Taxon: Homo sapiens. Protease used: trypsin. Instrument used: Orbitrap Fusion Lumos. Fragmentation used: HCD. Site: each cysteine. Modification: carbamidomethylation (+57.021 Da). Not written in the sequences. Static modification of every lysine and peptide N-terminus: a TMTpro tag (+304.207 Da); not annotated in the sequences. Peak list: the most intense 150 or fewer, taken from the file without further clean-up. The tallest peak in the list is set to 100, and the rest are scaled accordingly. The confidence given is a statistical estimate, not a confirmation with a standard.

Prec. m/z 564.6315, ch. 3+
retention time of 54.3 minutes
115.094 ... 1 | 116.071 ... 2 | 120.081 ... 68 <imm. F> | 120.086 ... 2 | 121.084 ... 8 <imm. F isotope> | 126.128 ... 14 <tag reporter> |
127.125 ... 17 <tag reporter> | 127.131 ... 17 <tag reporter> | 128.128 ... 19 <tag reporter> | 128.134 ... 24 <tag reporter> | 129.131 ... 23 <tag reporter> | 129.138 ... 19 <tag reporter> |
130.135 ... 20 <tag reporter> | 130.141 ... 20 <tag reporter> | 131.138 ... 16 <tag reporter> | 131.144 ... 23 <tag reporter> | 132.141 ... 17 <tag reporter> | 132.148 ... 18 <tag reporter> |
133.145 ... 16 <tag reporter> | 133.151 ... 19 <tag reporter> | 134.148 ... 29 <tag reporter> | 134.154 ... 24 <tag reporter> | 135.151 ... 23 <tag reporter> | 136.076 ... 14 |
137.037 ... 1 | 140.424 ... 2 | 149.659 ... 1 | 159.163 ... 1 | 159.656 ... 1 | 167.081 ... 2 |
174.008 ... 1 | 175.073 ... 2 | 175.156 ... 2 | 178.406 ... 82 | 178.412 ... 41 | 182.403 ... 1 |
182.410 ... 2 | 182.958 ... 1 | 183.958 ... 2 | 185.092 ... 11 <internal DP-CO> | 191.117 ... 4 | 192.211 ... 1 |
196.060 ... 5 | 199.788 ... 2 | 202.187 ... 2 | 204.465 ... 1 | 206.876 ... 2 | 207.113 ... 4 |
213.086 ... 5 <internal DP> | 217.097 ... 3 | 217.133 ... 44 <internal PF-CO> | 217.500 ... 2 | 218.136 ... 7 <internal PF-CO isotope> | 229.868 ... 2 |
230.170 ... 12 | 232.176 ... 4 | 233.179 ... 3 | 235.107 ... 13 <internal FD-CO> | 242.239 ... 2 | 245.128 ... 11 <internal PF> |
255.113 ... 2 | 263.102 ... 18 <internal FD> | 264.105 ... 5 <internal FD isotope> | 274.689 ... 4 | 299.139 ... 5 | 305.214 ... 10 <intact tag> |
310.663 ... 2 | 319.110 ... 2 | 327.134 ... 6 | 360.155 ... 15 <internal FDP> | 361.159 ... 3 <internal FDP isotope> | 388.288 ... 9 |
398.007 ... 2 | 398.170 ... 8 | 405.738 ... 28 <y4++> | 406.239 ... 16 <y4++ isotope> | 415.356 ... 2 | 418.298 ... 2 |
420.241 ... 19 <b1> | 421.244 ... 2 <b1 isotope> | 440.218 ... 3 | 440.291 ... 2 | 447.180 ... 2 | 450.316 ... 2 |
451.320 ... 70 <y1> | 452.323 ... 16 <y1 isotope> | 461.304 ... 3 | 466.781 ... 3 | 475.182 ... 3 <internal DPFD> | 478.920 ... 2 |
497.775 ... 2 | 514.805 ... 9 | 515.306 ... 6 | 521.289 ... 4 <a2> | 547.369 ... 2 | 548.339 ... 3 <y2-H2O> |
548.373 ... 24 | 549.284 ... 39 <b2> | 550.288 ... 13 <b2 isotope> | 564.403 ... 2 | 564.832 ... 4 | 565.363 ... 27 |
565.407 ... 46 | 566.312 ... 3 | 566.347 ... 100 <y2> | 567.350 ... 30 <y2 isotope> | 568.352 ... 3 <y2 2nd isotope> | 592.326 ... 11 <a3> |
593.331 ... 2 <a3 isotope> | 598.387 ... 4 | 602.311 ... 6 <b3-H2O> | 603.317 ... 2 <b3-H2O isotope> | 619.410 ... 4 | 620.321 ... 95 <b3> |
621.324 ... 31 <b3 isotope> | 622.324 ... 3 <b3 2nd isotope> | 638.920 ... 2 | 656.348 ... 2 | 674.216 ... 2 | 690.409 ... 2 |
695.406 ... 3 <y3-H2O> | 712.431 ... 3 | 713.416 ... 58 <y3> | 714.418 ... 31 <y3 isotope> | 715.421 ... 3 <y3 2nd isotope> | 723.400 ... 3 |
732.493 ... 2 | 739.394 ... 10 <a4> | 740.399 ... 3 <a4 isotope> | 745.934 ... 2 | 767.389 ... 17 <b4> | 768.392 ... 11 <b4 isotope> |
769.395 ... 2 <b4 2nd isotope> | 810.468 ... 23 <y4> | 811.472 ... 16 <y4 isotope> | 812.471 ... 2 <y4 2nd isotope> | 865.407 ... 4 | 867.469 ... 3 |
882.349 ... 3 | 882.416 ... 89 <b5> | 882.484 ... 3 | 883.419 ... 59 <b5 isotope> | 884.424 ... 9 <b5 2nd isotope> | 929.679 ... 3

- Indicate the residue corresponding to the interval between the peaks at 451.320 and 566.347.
  With a residue mass of 115.027, aspartate (D) matches the gap of 115.027.

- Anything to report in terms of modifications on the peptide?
  No.

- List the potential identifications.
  {"DEAFDPFDK": 0.99}

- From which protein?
  1-phosphatidylinositol 4,5-bisphosphate phosphodiesterase gamma-1 (PLCG1, P19174), residues 1071 to 1079.

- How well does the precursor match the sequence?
  From the calculated m/z, 564.6306, an error of +1.6 ppm follows.